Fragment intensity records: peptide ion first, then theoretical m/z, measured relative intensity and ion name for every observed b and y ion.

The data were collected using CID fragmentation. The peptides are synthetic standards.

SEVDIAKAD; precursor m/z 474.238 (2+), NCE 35
205.082, 0.14 (y2)
217.082, 0.68 (b2)
316.150, 0.29 (b3)
316.666, 0.04 (y6++)
333.177, 0.22 (y3)
366.200, 0.12 (y7++)
372.200, 0.03 (b7++)
404.214, 0.49 (y4)
407.719, 0.55 (b8++)
430.722, 0.05 (y8++)
431.177, 0.18 (b4)
517.298, 0.18 (y5)
544.261, 0.27 (b5)
615.298, 0.17 (b6)
632.325, 0.73 (y6)
731.393, 1.00 (y7)
743.393, 0.18 (b7)
814.430, 0.17 (b8)

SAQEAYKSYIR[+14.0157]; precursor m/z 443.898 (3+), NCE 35
159.076, 0.09 (b2)
287.135, 0.01 (b3)
302.219, 0.05 (y2)
340.708, 0.04 (y5++)
389.690, 0.02 (b7++)
416.178, 0.02 (b4)
422.240, 0.05 (y6++)
433.206, 0.02 (b8++)
457.758, 0.08 (y7++)
465.282, 0.03 (y3)
487.215, 0.01 (b5)
514.738, 0.01 (b9++)
522.280, 0.21 (y8++)
552.314, 0.06 (y4)
586.309, 1.00 (y9++)
621.828, 0.10 (y10++)
650.278, 0.03 (b6)

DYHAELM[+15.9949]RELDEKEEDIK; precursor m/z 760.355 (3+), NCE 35
260.197, 0.19 (y2)
375.224, 0.02 (y3)
416.156, 0.07 (b3)
445.727, 0.03 (y7++)
487.194, 0.03 (b4)
503.240, 0.02 (y8++)
504.266, 0.02 (y4)
559.782, 0.03 (y9++)
581.253, 0.03 (b9++)
616.236, 0.03 (b5)
624.304, 0.03 (y10++)
633.309, 0.02 (y5)
637.795, 0.06 (b10++)
695.309, 0.12 (b11++)
702.354, 0.05 (y11++)
729.320, 0.10 (b6)
775.872, 0.01 (y12++)
823.878, 0.02 (b13++)
832.414, 0.03 (y13++)
888.399, 0.02 (b14++)
890.447, 0.08 (y7)
896.935, 0.07 (y14++)
932.454, 0.20 (y15++)
952.920, 0.14 (b15++)
1005.474, 0.02 (y8)
1010.434, 1.00 (b16++)
1032.457, 0.02 (b8)
1066.976, 0.15 (b17++)
1161.499, 0.02 (b9)
1274.583, 0.02 (b10)
1389.610, 0.04 (b11)
1518.653, 0.02 (b12)

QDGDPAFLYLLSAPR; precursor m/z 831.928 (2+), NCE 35
272.172, 0.07 (y2)
343.209, 0.15 (y3)
416.141, 0.15 (b4)
430.241, 0.26 (y4)
543.325, 0.25 (y5)
584.231, 0.07 (b6)
624.361, 0.12 (y11++)
656.409, 0.31 (y6)
710.385, 0.02 (y13++)
731.299, 0.13 (b7)
819.472, 0.44 (y7)
844.384, 0.11 (b8)
932.556, 0.55 (y8)
1007.447, 0.11 (b9)
1079.625, 0.38 (y9)
1120.531, 0.09 (b10)
1150.662, 0.05 (y10)
1233.615, 0.12 (b11)
1247.715, 1.00 (y11)
1320.647, 0.09 (b12)
1362.742, 0.03 (y12)
1391.684, 0.04 (b13)
1419.763, 0.08 (y13)

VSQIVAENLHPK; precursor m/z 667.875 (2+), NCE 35
244.166, 0.30 (y2)
315.166, 0.16 (b3)
369.201, 0.03 (y6++)
381.224, 0.19 (y3)
404.719, 0.03 (y7++)
428.250, 0.25 (b4)
454.253, 0.05 (y8++)
494.309, 0.13 (y4)
510.795, 0.04 (y9++)
527.319, 0.19 (b5)
546.296, 0.04 (b10++)
574.825, 0.25 (y10++)
594.822, 0.07 (b11++)
598.356, 0.12 (b6)
608.352, 0.25 (y5)
618.341, 0.36 (y11++)
727.398, 0.08 (b7)
737.394, 0.44 (y6)
808.431, 0.92 (y7)
841.441, 0.04 (b8)
907.500, 1.00 (y8)
954.525, 0.22 (b9)
1020.584, 0.31 (y9)
1091.584, 0.70 (b10)
1148.642, 0.02 (y10)
1188.637, 0.11 (b11)

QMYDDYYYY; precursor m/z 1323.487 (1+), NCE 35
423.170, 0.03 (b3)
508.208, 0.01 (y3)
538.197, 0.09 (b4)
653.224, 0.12 (b5)
671.271, 0.02 (y4)
816.287, 0.34 (b6)
901.325, 0.02 (y6)
979.350, 0.77 (b7)
1064.388, 0.08 (y7)
1142.414, 1.00 (b8)

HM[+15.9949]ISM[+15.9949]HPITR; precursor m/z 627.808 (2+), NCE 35
175.119, 0.04 (y1)
276.167, 0.07 (y2)
285.102, 0.40 (b2)
316.630, 0.07 (b5++)
385.160, 0.04 (b6++)
398.186, 0.08 (b3)
429.219, 0.02 (y7++)
433.686, 0.05 (b7++)
485.218, 0.13 (b4)
486.303, 0.54 (y4)
490.228, 0.04 (b8++)
540.752, 0.04 (b9++)
559.278, 1.00 (y9++)
623.362, 0.05 (y5)
632.253, 0.04 (b5)
769.312, 0.28 (b6)
770.398, 0.24 (y6)
857.430, 0.44 (y7)
970.514, 0.81 (y8)
979.449, 0.02 (b8)
1080.496, 0.08 (b9)
1117.549, 0.13 (y9)